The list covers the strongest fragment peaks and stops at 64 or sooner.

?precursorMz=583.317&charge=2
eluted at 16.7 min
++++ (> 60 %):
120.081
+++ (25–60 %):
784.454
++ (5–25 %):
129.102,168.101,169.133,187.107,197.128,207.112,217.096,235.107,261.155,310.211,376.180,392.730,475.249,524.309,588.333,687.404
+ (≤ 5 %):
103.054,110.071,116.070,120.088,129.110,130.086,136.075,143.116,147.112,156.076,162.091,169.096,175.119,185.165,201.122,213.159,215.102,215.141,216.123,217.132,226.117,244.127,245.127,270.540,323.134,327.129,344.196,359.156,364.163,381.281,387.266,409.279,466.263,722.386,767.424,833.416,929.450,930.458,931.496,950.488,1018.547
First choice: FSFPVIVDNK
Confidence: almost certain
Could also be: none close
Modifications: none | Monoisotopic mass: 1164.6179 Da | Intensity explained: 87% | Bond coverage: 9 of 9 | Source protein: Probable malate dehydrogenase 2, mitochondrial (mdhB, Q54D04) | Protein positions: 301-310 | Protein's organism: Dictyostelium discoideum | Peptide ends: one end was not made by the enzyme | Order taken from the database: none
Assigned peaks: 120.081: imm. F, 129.102: y1-H2O, 130.086: y1-NH3, 147.112: y1, 169.133: PV-CO internal, 185.165: VI-CO internal, 187.107: VD-CO internal, 197.128: PV internal, 207.112: a2, 213.159: VI internal, 215.102: VD internal, 217.096: b2-H2O, 217.132: FP-CO internal, 235.107: b2, 244.127: y2-NH3, 245.127: FP internal, 261.155: y2, 310.211: PVI internal, 344.196: FPV internal, 359.156: y3-NH3, 364.163: b3-H2O, 376.180: y3, 392.730: y7++, 409.279: PVIV internal, 466.263: y8++, 475.249: y4, 524.309: PVIVD internal, 588.333: y5, 687.404: y6, 767.424: y7-NH3, 784.454: y7, 1018.547: y9

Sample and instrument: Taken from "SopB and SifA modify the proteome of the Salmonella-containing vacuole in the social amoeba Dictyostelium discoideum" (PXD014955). The study's record names Dictyostelium discoideum and Salmonella enterica subsp. enterica serovar Typhimurium str. 14028S. Experimental condition: fraction: gel slice 7. Peptides were generated by digestion with trypsin. Fragmentation: HCD; instrument: Q Exactive.